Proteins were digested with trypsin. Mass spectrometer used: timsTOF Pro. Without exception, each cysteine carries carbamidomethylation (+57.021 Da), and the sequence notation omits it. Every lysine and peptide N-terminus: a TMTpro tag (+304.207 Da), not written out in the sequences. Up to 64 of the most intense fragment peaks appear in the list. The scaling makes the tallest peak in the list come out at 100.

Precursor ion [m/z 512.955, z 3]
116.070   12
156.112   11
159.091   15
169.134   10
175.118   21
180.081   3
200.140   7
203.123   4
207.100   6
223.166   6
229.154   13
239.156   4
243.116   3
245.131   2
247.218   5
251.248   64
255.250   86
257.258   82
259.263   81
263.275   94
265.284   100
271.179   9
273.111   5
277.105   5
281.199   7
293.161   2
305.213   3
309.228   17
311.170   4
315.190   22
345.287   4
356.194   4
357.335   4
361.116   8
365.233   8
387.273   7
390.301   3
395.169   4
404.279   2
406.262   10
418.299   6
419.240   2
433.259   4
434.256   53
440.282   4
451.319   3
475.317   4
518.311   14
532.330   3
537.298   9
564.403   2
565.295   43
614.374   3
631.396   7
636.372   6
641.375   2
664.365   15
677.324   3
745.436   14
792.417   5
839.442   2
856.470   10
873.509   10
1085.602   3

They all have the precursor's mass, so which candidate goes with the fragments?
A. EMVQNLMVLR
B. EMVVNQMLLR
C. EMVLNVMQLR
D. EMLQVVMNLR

Which one? A, EMVQNLMVLR. Tally of matched b and y ions: 9 for A, 6 for B, 5 for C and 3 for D.

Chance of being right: 99%
Identified fragments: {"434.26": "b1", "565.30": "b2", "175.12": "y1", "664.37": "b3", "518.31": "y4", "745.44": "y6", "406.26": "a1", "856.47": "y7-NH3", "537.30": "a2", "271.18": "y2-NH3", "387.27": "y3", "631.40": "y5", "636.37": "a3", "792.42": "b4", "356.19": "internal QNL", "305.21": "whole tag", "614.37": "y5-NH3"}